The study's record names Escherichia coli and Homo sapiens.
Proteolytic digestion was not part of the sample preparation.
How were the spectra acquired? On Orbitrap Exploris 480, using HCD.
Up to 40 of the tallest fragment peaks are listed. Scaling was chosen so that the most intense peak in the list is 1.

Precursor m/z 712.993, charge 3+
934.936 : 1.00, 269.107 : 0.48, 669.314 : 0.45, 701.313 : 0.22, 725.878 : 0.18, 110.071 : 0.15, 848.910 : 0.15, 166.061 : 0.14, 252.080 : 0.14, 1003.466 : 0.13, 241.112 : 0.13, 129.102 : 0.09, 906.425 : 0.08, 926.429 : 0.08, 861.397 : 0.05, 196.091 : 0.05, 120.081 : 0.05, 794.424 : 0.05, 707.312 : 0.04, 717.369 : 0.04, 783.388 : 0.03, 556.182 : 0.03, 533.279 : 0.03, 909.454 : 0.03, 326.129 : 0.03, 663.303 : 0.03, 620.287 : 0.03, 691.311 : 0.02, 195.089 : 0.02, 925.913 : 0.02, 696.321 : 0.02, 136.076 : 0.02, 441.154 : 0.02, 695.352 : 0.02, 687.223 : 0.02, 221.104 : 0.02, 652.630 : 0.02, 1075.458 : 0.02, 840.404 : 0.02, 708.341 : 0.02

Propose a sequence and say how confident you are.
MHGDMDQKERDVIMREF [99%]

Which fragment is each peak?
  695.352 y5
  794.424 y6
  909.454 y7
  533.279 y8++
  725.878 y11++
  783.388 y12++
  848.910 y13++
  906.425 y14++
  934.936 y15++
  1003.466 y16++
  669.314 y16+++
  269.107 b2
  326.129 b3
  441.154 b4
  687.223 b6
  717.369 y11-NH3++
  840.404 y13-NH3++
  926.429 y15-NH3++
  241.112 a2
  707.312 precursor-NH3+++
  195.089 internal HG
  110.071 imm(H)
  120.081 imm(F)